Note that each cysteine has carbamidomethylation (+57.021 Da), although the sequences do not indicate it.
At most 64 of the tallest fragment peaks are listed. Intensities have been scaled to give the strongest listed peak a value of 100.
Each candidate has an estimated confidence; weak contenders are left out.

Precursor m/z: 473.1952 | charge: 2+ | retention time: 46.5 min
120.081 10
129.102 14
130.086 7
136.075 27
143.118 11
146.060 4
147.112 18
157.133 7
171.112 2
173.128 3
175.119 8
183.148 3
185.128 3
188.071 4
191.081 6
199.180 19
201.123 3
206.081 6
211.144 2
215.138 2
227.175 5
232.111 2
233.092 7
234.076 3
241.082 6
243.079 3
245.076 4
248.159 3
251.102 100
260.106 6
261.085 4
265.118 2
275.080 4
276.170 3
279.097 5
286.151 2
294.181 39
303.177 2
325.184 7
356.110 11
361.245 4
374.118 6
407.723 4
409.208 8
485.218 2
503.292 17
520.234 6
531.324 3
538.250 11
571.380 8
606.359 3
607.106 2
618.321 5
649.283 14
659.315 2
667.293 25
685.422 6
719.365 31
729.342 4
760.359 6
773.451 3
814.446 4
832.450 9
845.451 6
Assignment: DYEEDFK
Est. probability: 0.99
Formula: C42H56N8O17
Monoisotopic mass: 944.3763 Da
Precursor error: -0.5 ppm
Share of listed intensity explained: 55%
Backbone bonds with an ion: 5 of 6
Measured neutral mass: 944.376 Da
Fragment assignments: 120.08 -> imm(F), 129.10 -> y1-H2O+, 130.09 -> y1-NH3+, 136.08 -> imm(Y), 147.11 -> y1+, 245.08 -> internal ED, 251.10 -> a2+, 261.09 -> b2-H2O+, 276.17 -> y2-H2O+, 279.10 -> b2+, 294.18 -> y2+, 356.11 -> internal EED-H2O, 374.12 -> internal EED, 409.21 -> y3+, 520.23 -> y4-H2O+, 538.25 -> y4+, 649.28 -> y5-H2O+, 667.29 -> y5+

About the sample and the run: The sample was digested using trypsin. Acquisition: HCD on Q Exactive.